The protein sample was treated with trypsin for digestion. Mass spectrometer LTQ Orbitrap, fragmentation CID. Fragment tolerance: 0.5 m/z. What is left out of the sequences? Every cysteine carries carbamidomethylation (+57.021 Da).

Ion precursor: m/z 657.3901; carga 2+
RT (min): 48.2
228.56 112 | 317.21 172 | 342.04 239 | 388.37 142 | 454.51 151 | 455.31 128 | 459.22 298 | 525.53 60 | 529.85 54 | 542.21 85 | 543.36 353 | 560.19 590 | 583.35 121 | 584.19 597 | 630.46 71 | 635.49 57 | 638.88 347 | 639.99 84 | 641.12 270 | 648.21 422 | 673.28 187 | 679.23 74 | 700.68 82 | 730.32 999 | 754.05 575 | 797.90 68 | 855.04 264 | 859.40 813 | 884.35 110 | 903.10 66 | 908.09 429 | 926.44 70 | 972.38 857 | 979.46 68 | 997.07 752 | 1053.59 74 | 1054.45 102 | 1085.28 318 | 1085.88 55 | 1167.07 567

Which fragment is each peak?
317.21,y3
342.04,b3
388.37,y4
459.22,y5
542.21,y6-H2O
543.36,y11²⁺
560.19,y6
584.19,b5
641.12,b6
648.21,precursor-H2O²⁺
673.28,y7
730.32,y8
754.05,b7
859.40,y9
926.44,b9
972.38,y10
979.46,b10-H2O
1054.45,b11
1085.28,y11

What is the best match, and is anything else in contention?
DILLEGLTAAGLK
Match probability: 99%
Close rivals: nothing close